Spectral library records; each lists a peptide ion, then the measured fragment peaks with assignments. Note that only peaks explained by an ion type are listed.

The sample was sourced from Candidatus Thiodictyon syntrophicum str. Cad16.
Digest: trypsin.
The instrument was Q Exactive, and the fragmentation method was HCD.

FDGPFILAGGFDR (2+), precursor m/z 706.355
120.081 37 Imm-F
127.087 4 internal-GP-CO
155.082 5 internal-GP
175.119 22 y1
235.108 4 a2
245.129 12 internal-PF
263.103 5 b2
302.150 11 internal-GPF
358.213 5 internal-PFI
399.164 6 b4-H2O
494.241 5 y4
546.794 9 y10²⁺
551.257 40 y5
622.295 74 y6
735.379 100 y7
848.464 32 y8
995.533 7 y9
1092.578 8 y10
Conf.: firm